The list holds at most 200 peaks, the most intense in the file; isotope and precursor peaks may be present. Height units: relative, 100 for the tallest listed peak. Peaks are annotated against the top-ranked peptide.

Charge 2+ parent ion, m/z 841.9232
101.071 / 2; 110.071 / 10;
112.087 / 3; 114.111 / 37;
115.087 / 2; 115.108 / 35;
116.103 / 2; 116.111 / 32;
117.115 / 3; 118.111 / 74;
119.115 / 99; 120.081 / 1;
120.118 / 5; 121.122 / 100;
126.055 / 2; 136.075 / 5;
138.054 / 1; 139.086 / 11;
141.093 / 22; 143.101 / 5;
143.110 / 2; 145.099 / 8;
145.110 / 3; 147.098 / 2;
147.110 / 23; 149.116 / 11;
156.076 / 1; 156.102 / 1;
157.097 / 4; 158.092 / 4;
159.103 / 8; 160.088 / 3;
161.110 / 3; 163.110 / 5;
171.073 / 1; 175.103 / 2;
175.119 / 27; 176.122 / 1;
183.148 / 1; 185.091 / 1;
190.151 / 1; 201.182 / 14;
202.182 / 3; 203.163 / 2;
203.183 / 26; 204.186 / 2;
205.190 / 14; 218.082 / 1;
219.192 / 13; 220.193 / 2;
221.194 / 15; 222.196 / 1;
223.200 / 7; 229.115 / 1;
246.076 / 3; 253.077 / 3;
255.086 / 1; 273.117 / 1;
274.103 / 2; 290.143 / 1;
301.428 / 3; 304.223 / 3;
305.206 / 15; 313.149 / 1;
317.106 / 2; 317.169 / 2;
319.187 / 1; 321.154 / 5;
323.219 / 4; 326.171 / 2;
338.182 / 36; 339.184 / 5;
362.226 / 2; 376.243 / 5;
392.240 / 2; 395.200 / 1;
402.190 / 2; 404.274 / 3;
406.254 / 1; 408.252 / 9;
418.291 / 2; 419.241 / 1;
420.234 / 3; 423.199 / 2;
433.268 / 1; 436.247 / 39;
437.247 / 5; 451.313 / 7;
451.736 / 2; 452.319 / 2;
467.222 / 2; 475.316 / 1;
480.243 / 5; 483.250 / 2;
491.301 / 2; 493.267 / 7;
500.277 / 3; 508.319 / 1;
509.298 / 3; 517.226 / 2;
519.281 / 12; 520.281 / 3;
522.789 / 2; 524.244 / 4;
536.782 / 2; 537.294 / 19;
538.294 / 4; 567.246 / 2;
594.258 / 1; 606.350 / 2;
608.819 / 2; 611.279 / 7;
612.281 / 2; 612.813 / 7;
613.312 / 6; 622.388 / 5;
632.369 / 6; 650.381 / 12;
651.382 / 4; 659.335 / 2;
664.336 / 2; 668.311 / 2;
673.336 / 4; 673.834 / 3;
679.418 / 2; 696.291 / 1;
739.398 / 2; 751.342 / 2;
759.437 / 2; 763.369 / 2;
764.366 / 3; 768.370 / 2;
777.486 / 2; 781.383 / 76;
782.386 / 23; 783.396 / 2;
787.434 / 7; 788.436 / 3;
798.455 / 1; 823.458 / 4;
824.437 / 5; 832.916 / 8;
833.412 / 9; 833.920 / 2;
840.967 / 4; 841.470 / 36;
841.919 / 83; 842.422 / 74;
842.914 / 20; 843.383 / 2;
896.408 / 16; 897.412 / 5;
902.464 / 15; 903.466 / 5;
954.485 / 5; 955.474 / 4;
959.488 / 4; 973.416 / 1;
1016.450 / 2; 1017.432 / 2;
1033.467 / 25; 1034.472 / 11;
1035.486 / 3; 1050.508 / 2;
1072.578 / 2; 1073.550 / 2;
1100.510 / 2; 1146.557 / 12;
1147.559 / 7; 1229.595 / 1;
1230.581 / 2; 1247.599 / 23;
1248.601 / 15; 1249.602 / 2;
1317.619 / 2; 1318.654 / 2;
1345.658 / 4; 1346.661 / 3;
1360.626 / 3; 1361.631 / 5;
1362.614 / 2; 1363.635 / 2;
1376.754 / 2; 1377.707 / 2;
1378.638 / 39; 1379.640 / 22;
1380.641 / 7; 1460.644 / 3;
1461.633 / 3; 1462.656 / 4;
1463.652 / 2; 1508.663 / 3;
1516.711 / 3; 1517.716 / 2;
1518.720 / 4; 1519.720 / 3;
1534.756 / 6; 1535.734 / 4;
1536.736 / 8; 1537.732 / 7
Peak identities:
mz,ion
110.071,imm. H
112.087,imm. R-NH3
114.111,tag reporter
115.108,tag reporter
116.103,tag reporter
116.111,tag reporter
117.115,tag reporter
118.111,tag reporter
119.115,tag reporter
120.118,tag reporter
121.122,tag reporter
136.075,imm. Y
158.092,y1-NH3
175.119,y1
176.122,y1+i
274.103,internal SGE
321.154,y2-NH3
338.182,y2
339.184,y2+i
408.252,a1
423.199,internal IHDG
436.247,b1
437.247,b1+i
467.222,y3
480.243,b6^2
509.298,a2
517.226,y9^2
519.281,b2-H2O
520.281,b2-H2O+i
524.244,y4
536.782,b7^2
537.294,b2
538.294,b2+i
594.258,y5-NH3
608.819,b9^2
611.279,y5
612.281,y5+i
622.388,a3
632.369,b3-H2O
650.381,b3
651.382,b3+i
664.336,b10-H2O^2
673.336,b10^2
673.834,b10^2+i
763.369,y7-H2O
764.366,y7-NH3
781.383,y7
782.386,y7+i
783.396,y7+2i
787.434,b4
788.436,b4+i
832.916,prec-H2O^2
833.412,prec-NH3^2
833.920,prec-NH3^2+i
841.919,prec^2
842.422,prec^2+i
896.408,y8
897.412,y8+i
902.464,b5
903.466,b5+i
959.488,b6
1016.450,y9-NH3
1033.467,y9
1034.472,y9+i
1072.578,b7
1146.557,y10
1147.559,y10+i
1229.595,y11-H2O
1230.581,y11-NH3
1247.599,y11
1248.601,y11+i
1249.602,y11+2i
1345.658,b10
1346.661,b10+i
Candidate peptides: {"[+304.2054]-MTIHDGISGEYR": 0.99}
PTMs: an iTRAQ 8-plex tag on the N-terminus
Theoretical neutral mass: 1681.8401 Da
Bonds covered: 11 of 11
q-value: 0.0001
Protein: MAM domain-containing protein (C7M84_021446, A0A423S9J4)
Species: Penaeus vannamei
Neutral mass: 1681.832 Da
Stretches of unproven order: none

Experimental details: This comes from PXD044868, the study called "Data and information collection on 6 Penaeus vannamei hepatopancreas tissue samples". The sample material stems from Penaeus vannamei. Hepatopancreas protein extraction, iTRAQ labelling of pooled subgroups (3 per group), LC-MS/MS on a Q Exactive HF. Sample conditions: material: hepatopancreas; treatment: white spot syndrome virus infection; time: 12 h post infection. The digestion used trypsin. Source instrument: Q Exactive HF.